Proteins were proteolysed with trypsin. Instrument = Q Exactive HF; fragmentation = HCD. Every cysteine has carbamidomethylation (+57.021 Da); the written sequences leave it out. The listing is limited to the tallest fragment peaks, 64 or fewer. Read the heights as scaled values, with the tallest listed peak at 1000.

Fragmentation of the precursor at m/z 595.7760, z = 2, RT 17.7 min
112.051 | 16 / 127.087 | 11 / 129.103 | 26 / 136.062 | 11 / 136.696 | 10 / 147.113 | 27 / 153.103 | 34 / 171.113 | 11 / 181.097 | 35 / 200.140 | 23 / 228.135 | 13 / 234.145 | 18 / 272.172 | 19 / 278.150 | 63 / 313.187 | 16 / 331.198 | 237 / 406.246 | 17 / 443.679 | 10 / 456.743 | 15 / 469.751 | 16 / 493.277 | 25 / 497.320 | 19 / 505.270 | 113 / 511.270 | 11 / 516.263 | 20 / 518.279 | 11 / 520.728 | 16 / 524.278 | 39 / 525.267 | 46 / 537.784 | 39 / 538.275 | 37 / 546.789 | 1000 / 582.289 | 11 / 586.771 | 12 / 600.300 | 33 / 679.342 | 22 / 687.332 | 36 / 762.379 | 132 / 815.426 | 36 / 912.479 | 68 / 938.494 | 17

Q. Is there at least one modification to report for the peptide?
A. Yes - phosphorylation on T1.

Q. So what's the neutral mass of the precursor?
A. M = (m/z − 1.00728) × 2 = 1189.537 Da.

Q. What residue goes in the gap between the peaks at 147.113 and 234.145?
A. The observed gap, 87.032, agrees with the residue mass of serine (S), 87.032.

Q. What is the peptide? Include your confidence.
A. T[Phospho]PPKSPGDPSK 0.99

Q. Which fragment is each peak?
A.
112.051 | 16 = none / 127.087 | 11 = none / 129.103 | 26 = y1-H2O / 136.062 | 11 = none / 136.696 | 10 = none / 147.113 | 27 = y1 / 153.103 | 34 = none / 171.113 | 11 = none / 181.097 | 35 = b2-H3PO4 / 200.140 | 23 = none / 228.135 | 13 = none / 234.145 | 18 = y2 / 272.172 | 19 = none / 278.150 | 63 = b3-H3PO4 / 313.187 | 16 = y3-H2O / 331.198 | 237 = y3 / 406.246 | 17 = b4-H3PO4 / 443.679 | 10 = none / 456.743 | 15 = y9++ / 469.751 | 16 = none / 493.277 | 25 = b5-H3PO4 / 497.320 | 19 = none / 505.270 | 113 = y10++ / 511.270 | 11 = none / 516.263 | 20 = none / 518.279 | 11 = none / 520.728 | 16 = none / 524.278 | 39 = none / 525.267 | 46 = none / 537.784 | 39 = none / 538.275 | 37 = none / 546.789 | 1000 = p-H3PO4++ / 582.289 | 11 = y6-H2O / 586.771 | 12 = p-H2O++ / 600.300 | 33 = y6 / 679.342 | 22 = none / 687.332 | 36 = y7 / 762.379 | 132 = b8-H3PO4 / 815.426 | 36 = y8 / 912.479 | 68 = y9 / 938.494 | 17 = none

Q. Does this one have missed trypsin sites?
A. No cut occurred after K4, so the count is 1.

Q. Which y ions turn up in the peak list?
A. y1, y2, y3, y6, y7, y8, y9 and y10.

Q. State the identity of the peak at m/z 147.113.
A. mz=147.113; ion=y1; description=the last residue (K), charge 1+